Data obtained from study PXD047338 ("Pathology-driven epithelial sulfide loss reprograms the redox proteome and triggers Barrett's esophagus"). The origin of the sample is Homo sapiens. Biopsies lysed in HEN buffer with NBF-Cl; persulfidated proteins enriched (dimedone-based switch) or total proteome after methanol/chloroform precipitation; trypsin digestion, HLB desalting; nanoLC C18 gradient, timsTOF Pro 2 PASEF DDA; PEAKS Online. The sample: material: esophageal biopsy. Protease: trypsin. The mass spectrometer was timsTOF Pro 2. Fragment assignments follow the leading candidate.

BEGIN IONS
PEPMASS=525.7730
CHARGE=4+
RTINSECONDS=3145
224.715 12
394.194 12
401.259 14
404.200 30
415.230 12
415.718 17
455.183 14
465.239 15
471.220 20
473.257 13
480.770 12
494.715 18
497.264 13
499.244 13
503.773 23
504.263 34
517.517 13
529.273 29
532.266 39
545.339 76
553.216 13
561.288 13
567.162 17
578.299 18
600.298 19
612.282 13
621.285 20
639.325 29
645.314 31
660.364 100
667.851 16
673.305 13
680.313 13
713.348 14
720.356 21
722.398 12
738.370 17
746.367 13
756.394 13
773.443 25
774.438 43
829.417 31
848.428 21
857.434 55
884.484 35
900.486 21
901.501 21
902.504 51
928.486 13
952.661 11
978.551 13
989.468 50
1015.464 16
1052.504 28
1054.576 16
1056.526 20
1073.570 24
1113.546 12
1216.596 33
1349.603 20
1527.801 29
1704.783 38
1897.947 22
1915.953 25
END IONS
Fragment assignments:
y4	545.339
y5	660.364
y6	773.443
y7	901.501
y9	1073.570
y11³⁺	415.230
y16	1915.953
y16³⁺	639.325
b6	720.356
b7	857.434
b11²⁺	600.298
y7-NH3	884.484
y9-NH3	1056.526
y10-NH3²⁺	578.299
y16-H2O	1897.947
Candidate sequences:
  ALTDRYHAVGDQLDLREK, 0.90
Mods: none
Elemental formula: C90H146N28O30
Precursor mass error: -6.2 ppm
Intensity explained: 33%
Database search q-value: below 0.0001
Stretches of unproven order: A1-L2, T3-Y6, A8-V9, G10-D11, L15-K18